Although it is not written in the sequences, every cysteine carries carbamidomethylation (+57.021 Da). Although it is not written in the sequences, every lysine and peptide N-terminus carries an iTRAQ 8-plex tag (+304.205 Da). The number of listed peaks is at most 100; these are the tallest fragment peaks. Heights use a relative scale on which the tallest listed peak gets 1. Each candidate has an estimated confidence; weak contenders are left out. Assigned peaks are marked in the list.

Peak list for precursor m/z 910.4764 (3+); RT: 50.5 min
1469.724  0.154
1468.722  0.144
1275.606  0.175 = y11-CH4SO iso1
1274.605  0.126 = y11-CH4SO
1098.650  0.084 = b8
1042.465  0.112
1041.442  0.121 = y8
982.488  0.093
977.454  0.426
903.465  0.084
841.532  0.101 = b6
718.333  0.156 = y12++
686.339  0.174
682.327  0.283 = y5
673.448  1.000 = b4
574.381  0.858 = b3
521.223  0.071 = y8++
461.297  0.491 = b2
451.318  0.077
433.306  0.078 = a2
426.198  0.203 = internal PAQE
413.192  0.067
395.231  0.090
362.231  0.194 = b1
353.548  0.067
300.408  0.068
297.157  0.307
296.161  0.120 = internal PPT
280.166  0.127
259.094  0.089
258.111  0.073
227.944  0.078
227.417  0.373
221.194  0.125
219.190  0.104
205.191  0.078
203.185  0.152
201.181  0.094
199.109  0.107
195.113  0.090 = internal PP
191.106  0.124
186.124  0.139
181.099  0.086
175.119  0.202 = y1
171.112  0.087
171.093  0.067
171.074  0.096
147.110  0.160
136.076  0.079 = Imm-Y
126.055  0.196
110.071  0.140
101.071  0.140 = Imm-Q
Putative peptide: GVIVPAQEVPPPTVPM[+15.9949]DYSWAR (confidence 90%)
Modifications: oxidation on M16; Chemical formula: C118[13C]7H193N30[15N]O35S; Intensity explained: 51%; Bonds covered: 10 of 21; Taxon: Capra hircus; Observed mass: 2728.407 Da

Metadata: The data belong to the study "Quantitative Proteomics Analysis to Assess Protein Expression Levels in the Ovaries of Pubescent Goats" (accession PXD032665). Biological source: Capra hircus. Sample details: strain: Anhui white goat; material: ovary; itraq mix: prepubertal and pubertal ovaries. enzyme=trypsin. MS instrument: Q Exactive HF.